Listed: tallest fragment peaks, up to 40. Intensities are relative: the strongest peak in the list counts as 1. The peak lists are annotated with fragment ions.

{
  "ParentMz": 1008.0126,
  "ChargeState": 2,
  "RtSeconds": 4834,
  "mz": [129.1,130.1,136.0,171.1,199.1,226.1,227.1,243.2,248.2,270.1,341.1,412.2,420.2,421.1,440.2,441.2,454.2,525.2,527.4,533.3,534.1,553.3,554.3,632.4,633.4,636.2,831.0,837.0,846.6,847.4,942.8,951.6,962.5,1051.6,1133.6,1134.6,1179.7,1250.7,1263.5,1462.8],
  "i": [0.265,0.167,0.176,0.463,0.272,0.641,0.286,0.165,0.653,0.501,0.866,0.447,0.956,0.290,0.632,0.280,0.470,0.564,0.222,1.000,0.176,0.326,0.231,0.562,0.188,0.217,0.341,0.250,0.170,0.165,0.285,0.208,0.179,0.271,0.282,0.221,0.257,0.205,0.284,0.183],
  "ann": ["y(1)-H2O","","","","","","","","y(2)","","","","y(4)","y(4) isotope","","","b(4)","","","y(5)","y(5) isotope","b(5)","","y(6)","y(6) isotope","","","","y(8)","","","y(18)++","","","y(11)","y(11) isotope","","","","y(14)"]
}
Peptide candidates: {"LPQDVSLEGDDTIVIGDTK": "high"}
Modifications: none | Explained intensity: 42% | Cleavages seen: 9 of 18 | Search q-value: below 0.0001 | Protein's organism: Mycolicibacterium smegmatis | Measured neutral mass: 2014.011 Da

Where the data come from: The origin of the sample is Mycolicibacterium smegmatis. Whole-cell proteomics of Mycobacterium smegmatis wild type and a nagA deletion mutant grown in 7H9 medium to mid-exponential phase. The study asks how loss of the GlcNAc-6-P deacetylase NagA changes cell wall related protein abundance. Sample details: material: whole cells; medium: Middlebrook 7H9; time: mid-exponential phase (OD600 0.8); genotype: nagA deletion mutant. The protease here was trypsin. Spectrometer: Orbitrap Fusion. Fragment m/z values are accurate only to about 0.5.